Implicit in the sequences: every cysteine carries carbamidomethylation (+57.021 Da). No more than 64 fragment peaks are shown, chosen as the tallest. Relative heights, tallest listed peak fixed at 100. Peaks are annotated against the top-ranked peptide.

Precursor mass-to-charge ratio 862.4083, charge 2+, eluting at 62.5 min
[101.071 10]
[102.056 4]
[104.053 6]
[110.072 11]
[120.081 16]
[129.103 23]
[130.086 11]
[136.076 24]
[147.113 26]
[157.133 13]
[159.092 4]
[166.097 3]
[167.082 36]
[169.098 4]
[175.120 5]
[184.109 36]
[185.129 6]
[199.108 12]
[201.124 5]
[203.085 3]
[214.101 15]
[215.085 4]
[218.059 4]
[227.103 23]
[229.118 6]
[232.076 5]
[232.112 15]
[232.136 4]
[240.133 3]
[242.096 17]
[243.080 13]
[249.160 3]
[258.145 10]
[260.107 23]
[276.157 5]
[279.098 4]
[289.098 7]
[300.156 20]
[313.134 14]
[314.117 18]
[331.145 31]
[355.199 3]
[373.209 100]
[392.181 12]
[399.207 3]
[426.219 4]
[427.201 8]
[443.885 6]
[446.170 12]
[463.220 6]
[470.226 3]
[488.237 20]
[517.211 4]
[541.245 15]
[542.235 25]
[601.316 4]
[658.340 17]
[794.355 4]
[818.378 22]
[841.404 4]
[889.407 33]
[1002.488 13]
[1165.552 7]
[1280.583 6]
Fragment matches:
mz,ion
373.209,y_3
889.407,y_8
331.145,b_3
147.113,y_1
542.235,b_5-NH3
136.076,immonium Y
260.107,b_2
129.103,y_1-H2O
227.103,int PE
818.378,y_7
300.156,int ALD
488.237,y_4
314.117,b_3-NH3
242.096,b_2-H2O
658.340,y_6
541.245,b_5-H2O
232.112,a_2
313.134,b_3-H2O
1002.488,y_9
243.080,b_2-NH3
157.133,int AL-CO
446.170,int CGID
392.181,int LDY
199.108,int PE-CO
130.086,y_1-NH3
258.145,y_2-H2O
101.071,a_1
427.201,b_4-NH3
1165.552,y_10
289.098,int ACG
185.129,int AL
463.220,int ALDY
104.053,immonium M
229.118,int LD
1280.583,y_11
201.124,int LD-CO
232.076,int AC
276.157,y_2
601.316,y_5
218.059,int CG
102.056,immonium E
426.219,b_4-H2O
279.098,int DY
355.199,y_3-H2O
203.085,int MA
470.226,y_4-H2O
Best match: QMALDYLACGIDPEK - very strong, 99%
Theoretical neutral mass: 1722.7957 Da; Precursor mass error: +3.7 ppm; Share of listed intensity explained: 80%; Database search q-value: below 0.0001; From protein: Tryptophan--tRNA ligase (trpS, A0AA87NTC5); Observed mass: 1722.802 Da

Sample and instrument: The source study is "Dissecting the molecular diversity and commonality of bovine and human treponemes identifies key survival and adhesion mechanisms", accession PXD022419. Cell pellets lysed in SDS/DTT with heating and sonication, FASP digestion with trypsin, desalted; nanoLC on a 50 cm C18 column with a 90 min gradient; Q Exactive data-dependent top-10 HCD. The sample: material: cell pellet. The protease here was trypsin. The instrument in this experiment was Q Exactive.